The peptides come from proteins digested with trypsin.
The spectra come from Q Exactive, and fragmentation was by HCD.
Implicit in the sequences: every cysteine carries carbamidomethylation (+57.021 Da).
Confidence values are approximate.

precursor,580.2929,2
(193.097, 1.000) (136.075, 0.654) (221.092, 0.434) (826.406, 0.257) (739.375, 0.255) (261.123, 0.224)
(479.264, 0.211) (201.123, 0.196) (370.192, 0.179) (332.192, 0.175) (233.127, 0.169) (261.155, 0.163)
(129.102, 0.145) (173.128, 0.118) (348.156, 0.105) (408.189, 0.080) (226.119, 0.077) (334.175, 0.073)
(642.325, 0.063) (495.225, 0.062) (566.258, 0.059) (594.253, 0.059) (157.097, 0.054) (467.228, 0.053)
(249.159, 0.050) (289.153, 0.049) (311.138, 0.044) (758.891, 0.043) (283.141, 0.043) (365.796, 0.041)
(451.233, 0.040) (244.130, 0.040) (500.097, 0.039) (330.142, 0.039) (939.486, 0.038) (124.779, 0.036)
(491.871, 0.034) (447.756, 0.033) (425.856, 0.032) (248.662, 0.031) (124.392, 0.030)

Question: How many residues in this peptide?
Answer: 10 residues long.

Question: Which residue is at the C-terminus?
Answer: Lysine (K).

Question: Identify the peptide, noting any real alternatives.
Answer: GYISPYFANK - almost certain

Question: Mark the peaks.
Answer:
- y1-H2O, 129.102
- imm Y, 136.075
- internal-IS-CO, 173.128
- a2, 193.097
- internal-IS, 201.123
- b2, 221.092
- internal-PY-CO, 233.127
- y2-NH3, 244.130
- internal-PY, 261.123
- y2, 261.155
- internal-YF-CO, 283.141
- internal-YF, 311.138
- internal-SPY-H2O, 330.142
- y3, 332.192
- b3, 334.175
- internal-SPY, 348.156
- y6^2, 370.192
- internal-PYF, 408.189
- y4, 479.264
- internal-SPYF, 495.225
- y5, 642.325
- y6, 739.375
- y7, 826.406
- y8, 939.486

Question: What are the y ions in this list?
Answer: y2, y3, y4, y5, y6, y7 and y8.

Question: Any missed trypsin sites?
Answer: It has none.

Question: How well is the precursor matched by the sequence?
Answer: m/z (calc) = 580.2928; error = +0.2 ppm.

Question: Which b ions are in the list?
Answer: b2 and b3.